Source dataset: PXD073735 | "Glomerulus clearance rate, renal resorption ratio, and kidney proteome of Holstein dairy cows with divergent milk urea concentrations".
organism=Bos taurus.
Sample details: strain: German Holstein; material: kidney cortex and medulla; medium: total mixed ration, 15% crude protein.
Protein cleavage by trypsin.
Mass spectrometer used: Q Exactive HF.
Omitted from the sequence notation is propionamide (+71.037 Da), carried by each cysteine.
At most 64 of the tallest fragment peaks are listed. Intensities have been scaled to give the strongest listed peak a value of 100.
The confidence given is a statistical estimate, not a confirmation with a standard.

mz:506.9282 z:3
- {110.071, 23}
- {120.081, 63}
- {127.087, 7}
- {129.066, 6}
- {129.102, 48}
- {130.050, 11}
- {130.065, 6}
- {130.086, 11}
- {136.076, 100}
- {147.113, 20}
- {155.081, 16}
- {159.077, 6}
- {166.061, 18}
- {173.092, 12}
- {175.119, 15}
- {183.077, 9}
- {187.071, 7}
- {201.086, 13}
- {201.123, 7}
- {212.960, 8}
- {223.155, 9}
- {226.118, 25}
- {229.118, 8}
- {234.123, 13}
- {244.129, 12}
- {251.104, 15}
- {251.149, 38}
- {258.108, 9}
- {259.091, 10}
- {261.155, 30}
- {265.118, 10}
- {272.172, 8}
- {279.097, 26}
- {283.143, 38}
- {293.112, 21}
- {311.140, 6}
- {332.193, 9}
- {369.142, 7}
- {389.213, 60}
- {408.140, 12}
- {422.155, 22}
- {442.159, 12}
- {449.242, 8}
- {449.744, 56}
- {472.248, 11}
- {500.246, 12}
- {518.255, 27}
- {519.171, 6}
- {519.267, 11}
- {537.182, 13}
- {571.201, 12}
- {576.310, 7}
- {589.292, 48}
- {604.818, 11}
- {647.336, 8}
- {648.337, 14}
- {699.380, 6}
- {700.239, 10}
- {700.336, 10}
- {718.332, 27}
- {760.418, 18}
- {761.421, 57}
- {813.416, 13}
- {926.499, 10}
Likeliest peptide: FYGPQINNISHTK (confidence 99%)
Modifications: none
Calculated mass: 1517.7627 Da
Intensity explained: 31%
Cleavages seen: 7 of 12
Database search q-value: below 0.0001
Protein: Actin nucleation-promoting factor WASL (WASL, Q95107)
Position in protein: 174-186
Organism: Bos taurus
Ions assigned: y1 = 147.11, y4 = 472.25, y6 = 699.38, y7 = 813.42, y8 = 926.50, y10++ = 576.31, y11++ = 604.82, b2 = 311.14, y1-H2O = 129.10, y1-NH3 = 130.09, y9-NH3++ = 519.27, a2 = 283.14, imm. H = 110.07, imm. F = 120.08, imm. Y = 136.08